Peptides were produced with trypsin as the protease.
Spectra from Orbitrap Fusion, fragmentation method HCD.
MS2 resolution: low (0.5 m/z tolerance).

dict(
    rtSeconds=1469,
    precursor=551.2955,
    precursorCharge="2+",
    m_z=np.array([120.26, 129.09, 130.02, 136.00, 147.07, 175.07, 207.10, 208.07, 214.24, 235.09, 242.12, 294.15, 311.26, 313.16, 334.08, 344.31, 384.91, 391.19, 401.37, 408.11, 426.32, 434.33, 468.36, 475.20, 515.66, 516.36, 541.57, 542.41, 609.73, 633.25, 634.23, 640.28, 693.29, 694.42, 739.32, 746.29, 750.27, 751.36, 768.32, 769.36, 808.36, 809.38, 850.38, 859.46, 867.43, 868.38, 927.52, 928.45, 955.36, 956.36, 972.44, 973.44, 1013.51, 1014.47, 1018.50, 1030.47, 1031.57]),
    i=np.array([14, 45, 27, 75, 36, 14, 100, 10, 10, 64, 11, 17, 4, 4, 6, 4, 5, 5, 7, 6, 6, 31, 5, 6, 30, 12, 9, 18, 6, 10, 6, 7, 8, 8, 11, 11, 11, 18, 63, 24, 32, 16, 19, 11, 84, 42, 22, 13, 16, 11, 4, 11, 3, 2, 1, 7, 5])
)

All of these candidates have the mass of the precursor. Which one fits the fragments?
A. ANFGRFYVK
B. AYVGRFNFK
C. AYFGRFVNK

Best fit: B

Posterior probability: 99%
Ion assignments: [(129.09, "y(1)-H2O"), (136.00, "imm. Y"), (147.07, "y(1)"), (207.10, "a(2)"), (235.09, "b(2)"), (294.15, "y(2)"), (334.08, "b(3)"), (384.91, "y(6)²⁺"), (408.11, "y(3)"), (434.33, "y(7)²⁺"), (515.66, "y(8)²⁺"), (542.41, "precursor-H2O²⁺"), (693.29, "y(5)-H2O"), (751.36, "y(6)-NH3"), (768.32, "y(6)"), (769.36, "y(6) 13C"), (808.36, "b(7)"), (809.38, "b(7) 13C"), (850.38, "y(7)-NH3"), (867.43, "y(7)"), (868.38, "y(7) 13C"), (955.36, "b(8)"), (956.36, "b(8) 13C"), (1013.51, "y(8)-NH3"), (1014.47, "y(8)-NH3 13C"), (1030.47, "y(8)"), (1031.57, "y(8) 13C")]